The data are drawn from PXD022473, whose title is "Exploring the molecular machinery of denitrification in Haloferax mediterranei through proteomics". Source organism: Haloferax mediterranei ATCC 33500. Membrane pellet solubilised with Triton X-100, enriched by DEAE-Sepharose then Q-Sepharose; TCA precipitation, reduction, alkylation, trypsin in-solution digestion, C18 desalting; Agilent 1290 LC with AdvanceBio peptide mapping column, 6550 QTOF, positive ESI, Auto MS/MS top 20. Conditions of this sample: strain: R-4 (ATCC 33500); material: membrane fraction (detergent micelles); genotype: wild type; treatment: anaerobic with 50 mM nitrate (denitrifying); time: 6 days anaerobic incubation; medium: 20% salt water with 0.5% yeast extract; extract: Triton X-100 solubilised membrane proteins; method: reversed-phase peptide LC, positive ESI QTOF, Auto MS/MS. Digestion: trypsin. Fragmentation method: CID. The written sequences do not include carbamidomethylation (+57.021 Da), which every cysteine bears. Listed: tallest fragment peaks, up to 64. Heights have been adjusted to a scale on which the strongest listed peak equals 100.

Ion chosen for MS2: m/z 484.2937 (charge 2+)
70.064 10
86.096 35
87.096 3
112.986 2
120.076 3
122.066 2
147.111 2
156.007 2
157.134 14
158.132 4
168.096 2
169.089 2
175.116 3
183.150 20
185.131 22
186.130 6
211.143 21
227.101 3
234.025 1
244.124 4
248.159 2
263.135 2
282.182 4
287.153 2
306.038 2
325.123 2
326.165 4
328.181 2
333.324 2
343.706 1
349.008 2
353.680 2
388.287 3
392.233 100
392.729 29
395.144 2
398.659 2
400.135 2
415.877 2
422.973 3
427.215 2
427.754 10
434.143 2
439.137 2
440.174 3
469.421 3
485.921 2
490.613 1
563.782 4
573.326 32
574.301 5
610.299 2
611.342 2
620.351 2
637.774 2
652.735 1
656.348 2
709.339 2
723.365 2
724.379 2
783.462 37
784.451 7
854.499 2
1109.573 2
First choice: IAPIPEVTK
Probability: 98%
Other candidates: none found
Modified residues: none; Chemical formula: C45H78N10O13; Monoisotopic mass: 966.5750 Da; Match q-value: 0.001; Precursor neutral mass: 966.573 Da; Order taken from the database: P5-V7
Assigned peaks: 147.11: y(1) | 248.16: y(2) | 573.33: y(5) | 343.71: y(6)^2 | 783.46: y(7) | 392.23: y(7)^2 | 854.50: y(8) | 427.75: y(8)^2 | 185.13: b(2) | 282.18: b(3) | 157.13: a(2) | 183.15: int PI-CO | 211.14: int PI | 227.10: int PE | 70.06: imm P | 86.10: imm L/I